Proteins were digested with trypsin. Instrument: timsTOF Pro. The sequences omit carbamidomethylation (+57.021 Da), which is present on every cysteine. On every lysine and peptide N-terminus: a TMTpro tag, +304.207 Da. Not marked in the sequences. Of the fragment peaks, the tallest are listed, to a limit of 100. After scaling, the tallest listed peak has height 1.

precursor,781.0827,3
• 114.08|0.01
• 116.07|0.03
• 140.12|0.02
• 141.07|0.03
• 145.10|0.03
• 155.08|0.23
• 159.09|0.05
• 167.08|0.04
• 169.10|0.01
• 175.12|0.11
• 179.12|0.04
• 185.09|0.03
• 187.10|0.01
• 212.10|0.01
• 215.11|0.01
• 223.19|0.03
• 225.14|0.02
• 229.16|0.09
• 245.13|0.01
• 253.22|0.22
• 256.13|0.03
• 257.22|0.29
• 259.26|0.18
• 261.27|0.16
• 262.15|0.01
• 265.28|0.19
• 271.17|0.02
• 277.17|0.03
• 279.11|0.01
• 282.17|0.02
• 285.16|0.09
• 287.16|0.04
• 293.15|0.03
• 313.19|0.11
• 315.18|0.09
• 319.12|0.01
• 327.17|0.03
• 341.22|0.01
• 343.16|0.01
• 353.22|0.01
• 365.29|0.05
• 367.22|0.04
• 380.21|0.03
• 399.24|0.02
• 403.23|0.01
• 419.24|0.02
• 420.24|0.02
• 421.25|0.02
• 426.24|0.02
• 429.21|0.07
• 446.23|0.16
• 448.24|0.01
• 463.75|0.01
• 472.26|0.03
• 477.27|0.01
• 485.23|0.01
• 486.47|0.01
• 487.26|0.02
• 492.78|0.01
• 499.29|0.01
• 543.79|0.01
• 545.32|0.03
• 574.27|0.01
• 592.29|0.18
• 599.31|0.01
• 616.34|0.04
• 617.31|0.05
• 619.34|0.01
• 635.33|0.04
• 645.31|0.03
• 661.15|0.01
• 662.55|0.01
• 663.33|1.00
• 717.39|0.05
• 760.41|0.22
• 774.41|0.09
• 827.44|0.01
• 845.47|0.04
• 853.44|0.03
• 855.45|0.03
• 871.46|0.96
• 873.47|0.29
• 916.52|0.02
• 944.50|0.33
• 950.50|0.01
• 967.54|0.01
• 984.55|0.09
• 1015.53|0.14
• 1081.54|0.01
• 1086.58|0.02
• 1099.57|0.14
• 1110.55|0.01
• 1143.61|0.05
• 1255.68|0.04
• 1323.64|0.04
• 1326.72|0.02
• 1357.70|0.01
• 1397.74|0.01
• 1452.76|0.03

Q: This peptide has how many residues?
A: Length: 22 residues.

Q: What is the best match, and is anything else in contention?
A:
  DGDAPLAAAGVDLPGTAVPSSR - confident, 99%

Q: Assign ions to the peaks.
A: y2 +SR at 262.15, y4 +PS at 446.23, y6 +AV at 616.34, y7 +T at 717.39, y8 +G at 774.41, y9 +P at 871.46, y10 +L at 984.55, y10++ at 492.78, y11 +D at 1099.57, y13 +GV at 1255.68, y14 +A at 1326.72, y15 +A at 1397.74, b1 +D at 420.24, b2 +G at 477.27, b3 +D at 592.29, b4 +A at 663.33, b6 +PL at 873.47, b7 +A at 944.50, b8 +A at 1015.53, b9 +A at 1086.58, b10 +G at 1143.61, b12 +VD at 1357.70, y2-NH3 at 245.13, y4-NH3 at 429.21, y4-NH3++ at 215.11, y6-NH3 at 599.31, y9-H2O at 853.44, y13-H2O++ at 619.34, b3-H2O at 574.27, b4-H2O at 645.31, b6-H2O at 855.45, b13-H2O at 1452.76, a4 at 635.33, a6 at 845.47, internal-PG at 155.08, internal-PS-H2O at 167.08, internal-AP at 169.10, internal-PS at 185.09, internal-PGTA at 327.17, internal-AGVD at 343.16, internal-APLA at 353.22, internal-PGTAV at 426.24

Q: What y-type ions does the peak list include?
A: y2, y4, y6, y7, y8, y9, y10, y11, y13, y14 and y15.

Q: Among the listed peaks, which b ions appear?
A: b1, b2, b3, b4, b6, b7, b8, b9, b10 and b12.

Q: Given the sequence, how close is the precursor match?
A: Using the theoretical m/z of 781.0821, one obtains an error of +0.7 ppm.